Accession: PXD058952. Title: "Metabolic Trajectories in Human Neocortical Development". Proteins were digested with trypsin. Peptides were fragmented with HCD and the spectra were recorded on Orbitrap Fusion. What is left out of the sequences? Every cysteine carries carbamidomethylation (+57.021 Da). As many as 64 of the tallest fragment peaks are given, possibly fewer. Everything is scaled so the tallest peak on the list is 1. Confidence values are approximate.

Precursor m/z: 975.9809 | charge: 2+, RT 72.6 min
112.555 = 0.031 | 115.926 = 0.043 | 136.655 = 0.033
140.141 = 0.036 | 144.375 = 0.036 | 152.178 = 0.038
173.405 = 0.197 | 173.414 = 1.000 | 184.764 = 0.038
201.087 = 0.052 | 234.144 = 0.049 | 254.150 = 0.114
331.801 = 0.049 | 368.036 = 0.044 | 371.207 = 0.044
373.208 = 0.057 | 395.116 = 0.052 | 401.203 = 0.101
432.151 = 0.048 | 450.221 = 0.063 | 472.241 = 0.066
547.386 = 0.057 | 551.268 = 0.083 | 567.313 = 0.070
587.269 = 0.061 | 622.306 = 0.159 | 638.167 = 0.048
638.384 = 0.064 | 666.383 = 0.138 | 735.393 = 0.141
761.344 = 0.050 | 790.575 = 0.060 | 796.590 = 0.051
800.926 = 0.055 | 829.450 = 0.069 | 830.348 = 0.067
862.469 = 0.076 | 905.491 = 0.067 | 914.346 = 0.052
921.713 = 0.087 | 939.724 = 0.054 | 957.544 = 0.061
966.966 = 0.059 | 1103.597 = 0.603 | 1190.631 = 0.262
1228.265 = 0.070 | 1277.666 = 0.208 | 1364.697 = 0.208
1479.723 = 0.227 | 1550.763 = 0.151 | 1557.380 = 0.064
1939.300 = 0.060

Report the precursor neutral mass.
The neutral mass is 1949.947 Da, from (m/z − 1.00728) × 2.

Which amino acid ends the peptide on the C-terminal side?
The residue is lysine (K).

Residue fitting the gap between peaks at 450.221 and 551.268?
The match is threonine (T): gap 101.047, residue mass 101.048.

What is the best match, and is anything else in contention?
VTAEADSSSPTGILATSESK
P(correct): 99%

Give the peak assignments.
201.087 (int AE) | 234.144 (y2) | 254.150 (b3-H2O) | 373.208 (a4) | 401.203 (b4) | 450.221 (y4) | 472.241 (b5) | 551.268 (y5) | 587.269 (b6) | 622.306 (y6) | 735.393 (y7) | 830.348 (b9-H2O) | 905.491 (y9) | 966.966 (parent-H2O(2+)) | 1103.597 (y11) | 1190.631 (y12) | 1277.666 (y13) | 1364.697 (y14) | 1479.723 (y15) | 1550.763 (y16)

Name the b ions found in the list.
b4, b5 and b6.

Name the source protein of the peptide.
Shootin-1 (SHTN1, A0MZ66), residues 486 to 505.

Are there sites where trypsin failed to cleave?
Count: 0.

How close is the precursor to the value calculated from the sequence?
Error +2.2 ppm vs. calculated m/z 975.9787.